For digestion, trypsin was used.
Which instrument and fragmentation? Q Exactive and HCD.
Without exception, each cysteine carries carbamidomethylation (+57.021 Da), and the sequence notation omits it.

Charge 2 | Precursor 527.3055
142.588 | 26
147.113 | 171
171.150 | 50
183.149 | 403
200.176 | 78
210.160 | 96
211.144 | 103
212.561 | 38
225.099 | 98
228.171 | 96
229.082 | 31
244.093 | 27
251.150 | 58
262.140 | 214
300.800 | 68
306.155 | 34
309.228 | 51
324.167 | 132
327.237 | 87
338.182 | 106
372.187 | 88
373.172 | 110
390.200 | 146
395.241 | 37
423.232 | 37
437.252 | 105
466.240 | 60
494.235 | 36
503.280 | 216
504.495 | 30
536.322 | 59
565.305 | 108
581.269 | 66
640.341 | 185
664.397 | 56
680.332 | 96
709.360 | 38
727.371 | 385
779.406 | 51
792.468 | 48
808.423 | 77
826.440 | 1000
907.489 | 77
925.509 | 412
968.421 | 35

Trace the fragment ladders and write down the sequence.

Since the precursor at m/z 527.3055 has charge 2+, its neutral mass is 1052.596 Da.

The y series goes from the C-terminus, and its starting value is water plus a proton (19.018):
y1 147.113: +128.095 = K
y2 262.140: +115.027 = D
y3 390.200: +128.060 = Q
y4 503.280: +113.080 = L/I
y5 640.341: +137.061 = H
y6 727.371: +87.030 = S
y7 826.440: +99.069 = V
y8 925.509: +99.069 = V
Mass difference, last y ion to MH+: 128.09 = K

The b ions, taken from the N-terminus, build up from a proton (1.007):
b2 228.171: +227.164 = perhaps K + V (order unknown)
b3 327.237: +99.066 = V
b(n) 792.468: +465.231 = an unresolved gap
b(n) 907.489: +115.021 = D
From the last b ion to the whole peptide (MH+, less water): 128.10 = K

KVVSHLQDK, calculated mass 1052.598 Da, is the peptide that was matched. Telling L from I takes more than these masses.

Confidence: 99%
Peak assignments:
* 147.113 = y1
* 200.176 = a2
* 210.160 = b2-H2O
* 211.144 = b2-NH3
* 225.099 = internal-SH
* 228.171 = b2
* 244.093 = internal-QD
* 251.150 = internal-HL
* 262.140 = y2
* 306.155 = internal-VSH-H2O
* 309.228 = b3-H2O
* 324.167 = internal-VSH
* 327.237 = b3
* 338.182 = internal-SHL
* 372.187 = y3-H2O
* 373.172 = y3-NH3
* 390.200 = y3
* 423.232 = internal-VVSH
* 437.252 = internal-VSHL
* 466.240 = internal-SHLQ
* 494.235 = internal-HLQD
* 503.280 = y4
* 640.341 = y5
* 709.360 = y6-H2O
* 727.371 = y6
* 792.468 = b7
* 808.423 = y7-H2O
* 826.440 = y7
* 907.489 = b8
* 925.509 = y8